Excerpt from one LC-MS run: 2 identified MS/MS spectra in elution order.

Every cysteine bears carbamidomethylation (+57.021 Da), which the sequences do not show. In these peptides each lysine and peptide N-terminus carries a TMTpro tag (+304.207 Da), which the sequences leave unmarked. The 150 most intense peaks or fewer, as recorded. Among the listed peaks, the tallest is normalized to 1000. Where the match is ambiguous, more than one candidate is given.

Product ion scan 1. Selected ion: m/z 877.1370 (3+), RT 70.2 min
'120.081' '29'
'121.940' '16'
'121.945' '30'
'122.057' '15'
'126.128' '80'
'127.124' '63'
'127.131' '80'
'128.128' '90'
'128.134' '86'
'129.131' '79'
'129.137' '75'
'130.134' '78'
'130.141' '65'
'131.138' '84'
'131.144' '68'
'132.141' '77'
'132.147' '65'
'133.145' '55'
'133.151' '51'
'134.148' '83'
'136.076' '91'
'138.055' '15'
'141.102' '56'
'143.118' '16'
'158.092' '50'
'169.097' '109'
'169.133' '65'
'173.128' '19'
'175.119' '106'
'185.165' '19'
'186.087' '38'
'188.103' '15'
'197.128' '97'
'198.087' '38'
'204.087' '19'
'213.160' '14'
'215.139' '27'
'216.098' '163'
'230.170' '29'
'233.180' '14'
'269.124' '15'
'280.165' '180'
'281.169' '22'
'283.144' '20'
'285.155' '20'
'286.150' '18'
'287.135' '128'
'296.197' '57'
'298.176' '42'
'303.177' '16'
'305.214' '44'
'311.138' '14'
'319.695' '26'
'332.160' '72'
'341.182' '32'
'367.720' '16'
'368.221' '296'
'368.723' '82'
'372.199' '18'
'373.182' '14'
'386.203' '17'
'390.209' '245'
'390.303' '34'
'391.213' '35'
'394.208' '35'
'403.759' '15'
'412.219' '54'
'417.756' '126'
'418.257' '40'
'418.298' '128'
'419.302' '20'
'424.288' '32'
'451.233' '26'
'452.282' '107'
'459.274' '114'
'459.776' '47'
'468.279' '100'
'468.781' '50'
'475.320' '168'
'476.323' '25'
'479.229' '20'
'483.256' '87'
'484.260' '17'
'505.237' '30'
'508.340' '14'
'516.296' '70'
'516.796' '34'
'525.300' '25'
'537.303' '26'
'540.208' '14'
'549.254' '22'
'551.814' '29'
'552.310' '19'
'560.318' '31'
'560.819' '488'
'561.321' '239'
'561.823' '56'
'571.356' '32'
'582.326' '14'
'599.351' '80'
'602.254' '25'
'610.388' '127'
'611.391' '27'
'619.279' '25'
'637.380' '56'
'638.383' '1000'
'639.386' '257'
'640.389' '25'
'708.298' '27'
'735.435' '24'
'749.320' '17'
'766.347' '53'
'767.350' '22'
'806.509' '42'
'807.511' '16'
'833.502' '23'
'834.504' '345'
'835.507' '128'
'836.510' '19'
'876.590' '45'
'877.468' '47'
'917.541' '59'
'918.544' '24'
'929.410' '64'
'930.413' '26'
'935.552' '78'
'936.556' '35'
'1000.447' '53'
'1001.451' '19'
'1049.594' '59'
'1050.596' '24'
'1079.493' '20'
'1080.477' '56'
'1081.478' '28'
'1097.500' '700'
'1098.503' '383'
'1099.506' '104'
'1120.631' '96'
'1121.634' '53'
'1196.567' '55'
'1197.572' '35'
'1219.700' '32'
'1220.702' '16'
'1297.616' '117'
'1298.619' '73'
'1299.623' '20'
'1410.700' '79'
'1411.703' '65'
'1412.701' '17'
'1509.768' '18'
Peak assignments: 175.12 -> y1 +R, 303.18 -> y2 +Q, 390.21 -> y3 +S, 505.24 -> y4 +D, 619.28 -> y5 +N, 766.35 -> y6 +F, 929.41 -> y7 +Y, 1000.45 -> y8 +A, 1097.50 -> y9 +P, 549.25 -> y9(2+), 1196.57 -> y10 +V, 1297.62 -> y11 +T, 1410.70 -> y12 +I, 1509.77 -> y13 +V, 418.30 -> b1 +L, 475.32 -> b2 +G, 638.38 -> b3 +Y, 735.44 -> b4 +P, 834.50 -> b5 +V, 935.55 -> b6 +T, 1049.59 -> b7 +N, 1120.63 -> b8 +A, 1219.70 -> b9 +V, 158.09 -> y1-17, 286.15 -> y2-17, 372.20 -> y3-18, 373.18 -> y3-17, 602.25 -> y5-17, 749.32 -> y6-17, 1079.49 -> y9-18, 1080.48 -> y9-17, 917.54 -> b6-18, 390.30 -> a1, 610.39 -> a3, 806.51 -> a5, 141.10 -> int(PA-28), 169.10 -> int(PA), 169.13 -> int(PV-28), 185.17 -> int(VI-28), 186.09 -> int(NA), 188.10 -> int(TN-28), 197.13 -> int(PV), 198.09 -> int(TN-18), 213.16 -> int(VI), 215.14 -> int(IT), 216.10 -> int(TN), 269.12 -> int(TNA-18), 280.17 -> int(PVT-18), 283.14 -> int(YF-28), 285.16 -> int(NAV), 287.14 -> int(TNA), 298.18 -> int(PVT), 311.14 -> int(YF), 332.16 -> int(PAY), 386.20 -> int(VTNA), 412.22 -> int(PVTN), 479.23 -> int(PAYF), 483.26 -> int(PVTNA), 540.21 -> int(YFND), 582.33 -> int(PVTNAV), 708.30 -> int(PAYFND), 120.08 -> Imm-F, 136.08 -> Imm-Y, 305.21 -> cleaved tag, 126.13 -> reporter ion, 127.12 -> reporter ion, 127.13 -> reporter ion, 128.13 -> reporter ion, 128.13 -> reporter ion, 129.13 -> reporter ion, 129.14 -> reporter ion, 130.13 -> reporter ion, 130.14 -> reporter ion, 131.14 -> reporter ion, 131.14 -> reporter ion, 132.14 -> reporter ion, 132.15 -> reporter ion, 133.15 -> reporter ion, 133.15 -> reporter ion, 134.15 -> reporter ion, 281.17 -> int(PVT-18) isotope, 391.21 -> y3 isotope, 419.30 -> b1 isotope, 476.32 -> b2 isotope, 484.26 -> int(PVTNA) isotope, 611.39 -> a3 isotope, 639.39 -> b3 isotope, 640.39 -> b3 2nd isotope, 767.35 -> y6 isotope, 807.51 -> a5 isotope, 835.51 -> b5 isotope, 836.51 -> b5 2nd isotope, 918.54 -> b6-18 isotope, 930.41 -> y7 isotope, 936.56 -> b6 isotope, 1001.45 -> y8 isotope, 1050.60 -> b7 isotope, 1081.48 -> y9-17 isotope, 1098.50 -> y9 isotope, 1099.51 -> y9 2nd isotope, 1121.63 -> b8 isotope, 1197.57 -> y10 isotope, 1220.70 -> b9 isotope, 1298.62 -> y11 isotope, 1299.62 -> y11 2nd isotope, 1411.70 -> y12 isotope, 1412.70 -> y12 2nd isotope
Shortlist: {"LGYPVTNAVITVPAYFNDSQR": 0.99}
PTMs: only the fixed ones | Calculated monoisotopic mass: 2628.3872 Da | Precursor error: +0.7 ppm | Organism: Homo sapiens | Residues the ladder does not order: none

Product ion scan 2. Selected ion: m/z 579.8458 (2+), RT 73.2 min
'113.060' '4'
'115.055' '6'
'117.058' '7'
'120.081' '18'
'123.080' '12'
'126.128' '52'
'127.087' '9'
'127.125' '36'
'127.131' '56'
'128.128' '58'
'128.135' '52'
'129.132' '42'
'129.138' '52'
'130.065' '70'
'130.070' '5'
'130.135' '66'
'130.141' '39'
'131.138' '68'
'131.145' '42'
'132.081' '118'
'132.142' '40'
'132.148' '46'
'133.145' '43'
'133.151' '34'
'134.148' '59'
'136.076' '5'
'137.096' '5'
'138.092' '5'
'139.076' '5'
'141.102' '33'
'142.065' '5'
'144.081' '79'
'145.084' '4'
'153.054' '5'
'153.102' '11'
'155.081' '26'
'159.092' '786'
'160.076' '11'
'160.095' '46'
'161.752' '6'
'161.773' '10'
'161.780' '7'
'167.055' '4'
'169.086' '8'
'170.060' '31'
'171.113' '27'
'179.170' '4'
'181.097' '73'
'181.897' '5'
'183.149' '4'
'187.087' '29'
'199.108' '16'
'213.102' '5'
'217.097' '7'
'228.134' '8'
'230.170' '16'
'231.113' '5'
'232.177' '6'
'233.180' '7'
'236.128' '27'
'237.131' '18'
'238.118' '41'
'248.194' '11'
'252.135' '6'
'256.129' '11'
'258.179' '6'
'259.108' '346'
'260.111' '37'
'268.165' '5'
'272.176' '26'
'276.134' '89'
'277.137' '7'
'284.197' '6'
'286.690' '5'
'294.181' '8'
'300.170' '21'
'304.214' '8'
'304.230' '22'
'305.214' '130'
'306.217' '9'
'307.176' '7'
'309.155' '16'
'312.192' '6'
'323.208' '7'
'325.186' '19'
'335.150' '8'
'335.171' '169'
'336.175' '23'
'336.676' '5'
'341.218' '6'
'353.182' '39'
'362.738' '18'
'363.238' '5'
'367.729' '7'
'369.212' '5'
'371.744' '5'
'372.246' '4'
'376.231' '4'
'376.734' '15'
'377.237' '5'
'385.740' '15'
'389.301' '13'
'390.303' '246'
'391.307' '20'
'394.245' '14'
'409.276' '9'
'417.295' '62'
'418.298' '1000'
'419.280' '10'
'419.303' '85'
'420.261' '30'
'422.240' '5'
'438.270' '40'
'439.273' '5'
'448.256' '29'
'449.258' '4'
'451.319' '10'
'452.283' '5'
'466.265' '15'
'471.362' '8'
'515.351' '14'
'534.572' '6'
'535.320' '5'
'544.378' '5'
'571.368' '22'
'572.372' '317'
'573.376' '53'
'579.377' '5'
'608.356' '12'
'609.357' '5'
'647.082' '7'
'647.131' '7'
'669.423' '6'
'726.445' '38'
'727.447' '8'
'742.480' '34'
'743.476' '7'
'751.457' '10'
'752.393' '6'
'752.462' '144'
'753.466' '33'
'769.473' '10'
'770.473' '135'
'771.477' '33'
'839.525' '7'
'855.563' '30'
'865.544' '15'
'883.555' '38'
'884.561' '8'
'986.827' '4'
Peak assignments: 276.13 -> y2 +WA, 418.30 -> b1 +L, 515.35 -> b2 +P, 572.37 -> b3 +G, 669.42 -> b4 +P, 770.47 -> b5 +T, 883.56 -> b6 +L, 752.46 -> b5-18, 865.54 -> b6-18, 390.30 -> a1, 544.38 -> a3, 742.48 -> a5, 855.56 -> a6, 127.09 -> int(PG-28), 155.08 -> int(PG), 171.11 -> int(PT-28), 181.10 -> int(PT-18), 199.11 -> int(PT), 238.12 -> int(GPT-18), 252.14 -> int(PGP), 256.13 -> int(GPT), 272.18 -> int(LW-28), 294.18 -> int(PTL-18), 300.17 -> int(LW), 312.19 -> int(PTL), 353.18 -> int(PGPT), 369.21 -> int(GPTL), 466.27 -> int(PGPTL), 159.09 -> Imm-W, 305.21 -> cleaved tag, 126.13 -> reporter ion, 127.13 -> reporter ion, 127.13 -> reporter ion, 128.13 -> reporter ion, 128.14 -> reporter ion, 129.13 -> reporter ion, 129.14 -> reporter ion, 130.14 -> reporter ion, 130.14 -> reporter ion, 131.14 -> reporter ion, 131.15 -> reporter ion, 132.14 -> reporter ion, 132.15 -> reporter ion, 133.15 -> reporter ion, 133.15 -> reporter ion, 134.15 -> reporter ion, 160.10 -> Imm-W isotope, 277.14 -> y2 isotope, 306.22 -> cleaved tag isotope, 391.31 -> a1 isotope, 419.30 -> b1 isotope, 573.38 -> b3 isotope, 753.47 -> b5-18 isotope, 771.48 -> b5 isotope, 884.56 -> b6 isotope
Shortlist: {"LPGPTLWA": 0.95}
PTMs: only the fixed ones | Calculated monoisotopic mass: 1157.6769 Da | Precursor error: +0.1 ppm | Organism: Homo sapiens | Residues the ladder does not order: W7-A8

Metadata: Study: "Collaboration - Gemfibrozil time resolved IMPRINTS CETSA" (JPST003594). organism=Homo sapiens. Time-resolved IMPRINTS-CETSA (thermal shift proteomics) study of PC3 prostate cancer cells treated with 1 mM gemfibrozil, to find proteins whose thermal stability changes over time after treatment. DMSO control and four treatment times (30 min, 2 h, 6 h, 12 h) in three biological replicates were TMT16-multiplexed per heating temperature and fractionated before LC-MS. Conditions of this sample: strain: PC3; fraction: 17. Digest: trypsin. The fragmentation method was HCD, and the measurements were made on Q Exactive.